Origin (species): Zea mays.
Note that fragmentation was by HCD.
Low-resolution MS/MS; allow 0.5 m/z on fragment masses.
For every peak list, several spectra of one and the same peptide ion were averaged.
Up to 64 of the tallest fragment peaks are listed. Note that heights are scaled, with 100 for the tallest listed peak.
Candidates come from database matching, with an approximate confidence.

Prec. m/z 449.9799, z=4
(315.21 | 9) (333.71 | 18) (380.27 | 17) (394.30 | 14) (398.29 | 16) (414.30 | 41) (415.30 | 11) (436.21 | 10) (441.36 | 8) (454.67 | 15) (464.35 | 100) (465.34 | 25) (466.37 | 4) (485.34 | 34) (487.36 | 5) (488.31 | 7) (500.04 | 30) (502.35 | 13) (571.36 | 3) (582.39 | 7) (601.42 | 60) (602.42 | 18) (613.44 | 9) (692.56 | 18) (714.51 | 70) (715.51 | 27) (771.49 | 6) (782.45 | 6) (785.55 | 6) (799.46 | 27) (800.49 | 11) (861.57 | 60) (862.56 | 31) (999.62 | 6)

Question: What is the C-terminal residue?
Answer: Arginine, i.e. R.

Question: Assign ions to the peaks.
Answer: 464.35 y4, 601.42 y5 +H, 714.51 y6 +L, 861.57 y7 +F, 500.04 y8^2 +H, 333.71 y8^3, 692.56 y12^2, 414.30 b3 +HYI, 485.34 b4 +A, 613.44 b5 +Q, 799.46 b7 +DA, 782.45 b7-NH3, 771.49 a7, 415.30 b3 iso1, 465.34 y4 iso1, 602.42 y5 iso1, 715.51 y6 iso1, 800.49 b7 iso1, 862.56 y7 iso1

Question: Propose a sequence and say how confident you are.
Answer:
1. HYIAQDAHFLHAFAR, probability 0.99

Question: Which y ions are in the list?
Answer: y4, y5, y6, y7, y8 and y12.

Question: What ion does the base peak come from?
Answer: The peak at m/z 464.35 is assigned to y4, which represents the last 4 residues (AFAR), charge 1+.

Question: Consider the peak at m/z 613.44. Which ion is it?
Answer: What appears at m/z 613.44 is b5, namely the first 5 residues (HYIAQ), charge 1+.